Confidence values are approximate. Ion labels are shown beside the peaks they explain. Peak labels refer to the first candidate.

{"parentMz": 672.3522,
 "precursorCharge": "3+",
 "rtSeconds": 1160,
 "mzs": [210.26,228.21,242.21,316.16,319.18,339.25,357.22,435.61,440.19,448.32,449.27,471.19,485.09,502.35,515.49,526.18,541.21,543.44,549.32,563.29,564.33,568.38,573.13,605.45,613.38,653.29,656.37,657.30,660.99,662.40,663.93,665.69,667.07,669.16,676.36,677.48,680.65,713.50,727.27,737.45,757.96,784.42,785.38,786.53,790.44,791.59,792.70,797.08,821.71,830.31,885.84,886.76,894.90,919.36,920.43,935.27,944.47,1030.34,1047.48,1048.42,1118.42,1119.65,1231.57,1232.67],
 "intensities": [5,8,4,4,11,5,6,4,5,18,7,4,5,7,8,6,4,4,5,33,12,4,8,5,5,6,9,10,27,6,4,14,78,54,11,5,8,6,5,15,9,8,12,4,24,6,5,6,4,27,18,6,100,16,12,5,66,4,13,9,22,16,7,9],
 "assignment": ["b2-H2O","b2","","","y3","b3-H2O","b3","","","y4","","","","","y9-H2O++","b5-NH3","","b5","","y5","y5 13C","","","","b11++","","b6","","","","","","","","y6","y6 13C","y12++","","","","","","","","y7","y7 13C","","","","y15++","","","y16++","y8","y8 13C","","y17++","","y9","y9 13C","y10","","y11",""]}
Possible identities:
1) KVEGELKIAQENIDESGR (prob. 99%)
Chemical formula: C84H143N25O32; Theoretical neutral mass: 2014.0331 Da; Error: +0.8 ppm; Share of listed intensity explained: 53%; Bond coverage: 14 of 17; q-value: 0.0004; Source protein: Myosin-4 (unc-54, P02566); Residues: 1063-1080; Taxon: Caenorhabditis elegans; Neutral mass: 2014.035 Da; Residues whose order the peaks leave open: G4-E5, S16-R18

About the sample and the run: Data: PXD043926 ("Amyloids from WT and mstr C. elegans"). Sample origin: Caenorhabditis elegans. The study profiles the amyloid proteome of Caenorhabditis elegans, comparing wild-type (N2) worms with an mstr strain. Amyloids were enriched from young adult worms and analysed by bottom-up proteomics. Conditions of this sample: strain: N2; genotype: wild type; material: whole worms; time: young adult; extract: amyloid enrichment (water-recovered, NaCl-precipitated insoluble fraction). Peptides were produced with trypsin as the protease. Instrument = Orbitrap Fusion Lumos; fragmentation = HCD. Fragment m/z values are accurate only to about 0.5.